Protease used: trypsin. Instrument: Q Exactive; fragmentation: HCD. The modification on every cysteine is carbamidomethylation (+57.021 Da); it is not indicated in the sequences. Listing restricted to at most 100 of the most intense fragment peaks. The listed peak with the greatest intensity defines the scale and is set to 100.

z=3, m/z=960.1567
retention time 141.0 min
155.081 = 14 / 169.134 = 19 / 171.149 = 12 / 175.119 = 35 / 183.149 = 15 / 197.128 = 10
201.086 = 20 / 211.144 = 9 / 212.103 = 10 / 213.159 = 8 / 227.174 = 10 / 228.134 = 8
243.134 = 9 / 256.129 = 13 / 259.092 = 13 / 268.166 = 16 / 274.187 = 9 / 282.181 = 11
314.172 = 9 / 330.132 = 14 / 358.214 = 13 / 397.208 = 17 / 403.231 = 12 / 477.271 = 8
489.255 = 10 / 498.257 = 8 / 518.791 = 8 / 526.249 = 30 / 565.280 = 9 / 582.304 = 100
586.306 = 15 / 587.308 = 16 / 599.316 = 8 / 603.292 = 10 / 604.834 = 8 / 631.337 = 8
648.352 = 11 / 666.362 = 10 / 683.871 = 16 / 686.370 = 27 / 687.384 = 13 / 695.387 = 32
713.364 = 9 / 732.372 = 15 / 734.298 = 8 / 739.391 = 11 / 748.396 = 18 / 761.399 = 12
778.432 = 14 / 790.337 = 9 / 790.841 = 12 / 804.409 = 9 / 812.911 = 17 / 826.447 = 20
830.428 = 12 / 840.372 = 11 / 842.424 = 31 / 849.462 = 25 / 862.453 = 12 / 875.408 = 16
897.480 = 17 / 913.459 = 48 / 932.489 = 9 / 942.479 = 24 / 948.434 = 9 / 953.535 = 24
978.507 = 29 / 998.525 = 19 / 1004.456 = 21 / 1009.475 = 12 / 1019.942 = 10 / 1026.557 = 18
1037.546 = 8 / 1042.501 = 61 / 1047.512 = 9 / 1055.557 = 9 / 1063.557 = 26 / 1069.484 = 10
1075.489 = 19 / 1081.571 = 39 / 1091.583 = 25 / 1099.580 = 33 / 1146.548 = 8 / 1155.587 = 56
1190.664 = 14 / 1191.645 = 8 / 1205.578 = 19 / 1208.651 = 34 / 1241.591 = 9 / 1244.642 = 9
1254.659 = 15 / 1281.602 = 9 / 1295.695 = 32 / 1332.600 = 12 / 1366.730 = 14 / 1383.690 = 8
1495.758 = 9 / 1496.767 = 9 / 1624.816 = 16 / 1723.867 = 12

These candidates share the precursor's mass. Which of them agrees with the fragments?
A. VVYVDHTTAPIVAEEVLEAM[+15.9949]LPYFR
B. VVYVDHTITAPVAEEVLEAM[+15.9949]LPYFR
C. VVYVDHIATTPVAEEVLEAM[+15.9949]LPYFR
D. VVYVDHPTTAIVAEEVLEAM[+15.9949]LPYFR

C, i.e. VVYVDHIATTPVAEEVLEAM[+15.9949]LPYFR. Count of matched b and y ions: 21 for A, 22 for B, 25 for C and 21 for D.

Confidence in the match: 0.99
Annotation:
m/z 175.119: y1+
m/z 243.134: y3++
m/z 582.304: y4+
m/z 695.387: y5+
m/z 842.424: y6+
m/z 913.459: y7+
m/z 1042.501: y8+
m/z 1155.587: y9+
m/z 1254.659: y10+
m/z 1383.690: y11+
m/z 713.364: b6+
m/z 826.447: b7+
m/z 897.480: b8+
m/z 998.525: b9+
m/z 1099.580: b10+
m/z 1295.695: b12+
m/z 648.352: b12++
m/z 1366.730: b13+
m/z 683.871: b13++
m/z 1495.758: b14+
m/z 748.396: b14++
m/z 1624.816: b15+
m/z 812.911: b15++
m/z 1723.867: b16+
m/z 862.453: b16++
m/z 565.280: y4-NH3+
m/z 849.462: y7-CH4SO+
m/z 978.507: y8-CH4SO+
m/z 1091.583: y9-CH4SO+
m/z 1190.664: y10-CH4SO+
m/z 1081.571: b10-H2O+
m/z 739.391: b14-H2O++
m/z 171.149: a2+
m/z 169.134: PV-CO internal
m/z 183.149: LP-CO internal
m/z 197.128: PV internal
m/z 201.086: AE internal
m/z 211.144: LP internal
m/z 213.159: VL internal
m/z 259.092: EE internal
m/z 268.166: PVA internal
m/z 314.172: LEA internal
m/z 330.132: AEE internal
m/z 397.208: PVAE internal
m/z 526.249: PVAEE internal
m/z 1496.767: b14+ M+1
Likely co-fragmented peptide: IIYSALEVASVGLTEEQAEDEDIEVR/3 at m/z 960.15, with b2+ 227.174, y2+ 274.187, y3+ 403.231, b4+ 477.271, y5+ 631.337, y7+ 875.408, y8+ 1004.456, y9+ 1075.489